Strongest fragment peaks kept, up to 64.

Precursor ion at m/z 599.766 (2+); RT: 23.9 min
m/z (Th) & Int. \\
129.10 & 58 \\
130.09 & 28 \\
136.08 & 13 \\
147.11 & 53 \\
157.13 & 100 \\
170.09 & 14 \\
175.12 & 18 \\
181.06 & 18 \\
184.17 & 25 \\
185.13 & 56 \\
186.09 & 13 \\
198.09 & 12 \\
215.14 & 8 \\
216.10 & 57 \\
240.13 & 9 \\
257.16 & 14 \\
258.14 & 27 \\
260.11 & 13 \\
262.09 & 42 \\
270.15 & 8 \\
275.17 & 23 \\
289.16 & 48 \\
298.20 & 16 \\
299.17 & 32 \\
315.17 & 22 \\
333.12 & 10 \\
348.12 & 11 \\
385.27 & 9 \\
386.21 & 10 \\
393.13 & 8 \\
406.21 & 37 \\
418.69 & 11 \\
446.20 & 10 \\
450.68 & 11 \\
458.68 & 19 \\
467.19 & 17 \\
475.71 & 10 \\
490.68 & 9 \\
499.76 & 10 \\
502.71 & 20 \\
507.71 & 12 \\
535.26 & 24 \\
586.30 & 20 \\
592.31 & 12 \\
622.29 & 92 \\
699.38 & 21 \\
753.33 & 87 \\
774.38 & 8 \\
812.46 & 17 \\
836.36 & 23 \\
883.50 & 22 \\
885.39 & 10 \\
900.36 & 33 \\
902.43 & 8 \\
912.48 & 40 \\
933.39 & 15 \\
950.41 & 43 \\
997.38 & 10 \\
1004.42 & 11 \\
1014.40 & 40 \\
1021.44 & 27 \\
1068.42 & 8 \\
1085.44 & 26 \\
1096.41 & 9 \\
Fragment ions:
m/z 147.11: y_1 +K
m/z 275.17: y_2 +Q
m/z 406.21: y_3 +M
m/z 535.26: y_4 +E
m/z 622.29: y_5 +S
m/z 753.33: y_6 +M
m/z 900.36: y_7 +M[Oxidation]
m/z 450.68: y_7++
m/z 1014.40: y_8 +N
m/z 507.71: y_8++
m/z 1085.44: y_9 +A
m/z 185.13: b_2 +LA
m/z 299.17: b_3 +N
m/z 446.20: b_4 +M[Oxidation]
m/z 129.10: y_1-H2O
m/z 130.09: y_1-NH3
m/z 257.16: y_2-H2O
m/z 258.14: y_2-NH3
m/z 836.36: y_7-CH4SO
m/z 418.69: y_7-CH4SO++
m/z 950.41: y_8-CH4SO
m/z 997.38: y_8-NH3
m/z 475.71: y_8-CH4SO++
m/z 1021.44: y_9-CH4SO
m/z 1068.42: y_9-NH3
m/z 157.13: a_2
m/z 186.09: int AN
m/z 260.11: int MQ
m/z 262.09: int NM[Oxidation]
m/z 333.12: int ANM[Oxidation]
m/z 348.12: int MSE
m/z 393.13: int NM[Oxidation]M
Assignment: LANM[Oxidation]MSEMQK, 0.99
Chemical formula: C47H83N13O17S3 | Calculated mass: 1197.5192 Da | Matched intensity: 64% | Residues whose order the peaks leave open: none
Another precursor seems to contribute: TNVAIIGTGHSK [z=2] - b_2 216.10, b_3 315.17, b_4 386.21, y_6 586.30, y_7 699.38, y_8 812.46, y_9 883.50

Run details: Sample details: organism: Metallosphaera javensis; material: whole cells; treatment: none (host monoculture). Enzyme: trypsin. Instrument and fragmentation method: Orbitrap Exploris 480, HCD.